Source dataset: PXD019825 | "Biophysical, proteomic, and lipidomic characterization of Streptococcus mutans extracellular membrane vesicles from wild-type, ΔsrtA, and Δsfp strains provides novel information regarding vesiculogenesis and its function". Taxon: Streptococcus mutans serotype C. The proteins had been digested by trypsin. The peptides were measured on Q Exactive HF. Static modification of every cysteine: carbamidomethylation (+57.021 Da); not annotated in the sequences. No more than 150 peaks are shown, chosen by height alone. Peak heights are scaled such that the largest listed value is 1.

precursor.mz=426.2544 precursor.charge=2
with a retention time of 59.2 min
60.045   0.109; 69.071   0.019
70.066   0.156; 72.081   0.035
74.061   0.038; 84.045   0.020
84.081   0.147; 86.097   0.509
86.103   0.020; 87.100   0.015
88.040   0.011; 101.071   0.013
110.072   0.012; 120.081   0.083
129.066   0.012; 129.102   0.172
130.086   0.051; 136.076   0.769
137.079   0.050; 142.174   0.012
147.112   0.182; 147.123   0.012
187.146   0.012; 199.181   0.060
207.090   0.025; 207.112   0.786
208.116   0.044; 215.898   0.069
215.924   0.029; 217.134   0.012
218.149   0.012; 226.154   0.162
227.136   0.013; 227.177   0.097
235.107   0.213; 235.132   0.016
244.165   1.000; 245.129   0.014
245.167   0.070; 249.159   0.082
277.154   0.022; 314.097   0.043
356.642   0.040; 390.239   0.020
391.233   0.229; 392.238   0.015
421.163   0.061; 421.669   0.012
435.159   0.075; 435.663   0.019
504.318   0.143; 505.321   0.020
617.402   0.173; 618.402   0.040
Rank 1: AYILFPK
Certainty: confident, 99%
Mods: none
Formula: C44H66N8O9
Precursor mass error: -1.2 ppm
Backbone bonds with an ion: 5 of 6
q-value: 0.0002
Precursor neutral mass: 850.494 Da
Order not shown by the fragments: A1-Y2
Assignments:
147.112,y1
244.165,y2
391.233,y3
504.318,y4
617.402,y5
235.107,b2
129.102,y1-H2O
130.086,y1-NH3
226.154,y2-H2O
227.136,y2-NH3
207.112,a2
199.181,internal IL-CO
217.134,internal FP-CO
227.177,internal IL
245.129,internal FP
249.159,internal YI-CO
277.154,internal YI
390.239,internal YIL
70.066,immonium P
84.081,immonium K-NH3
86.097,immonium L/I
120.081,immonium F
136.076,immonium Y
87.100,immonium L/I isotope
137.079,immonium Y isotope
208.116,a2 isotope
245.167,y2 isotope
392.238,y3 isotope
505.321,y4 isotope
618.402,y5 isotope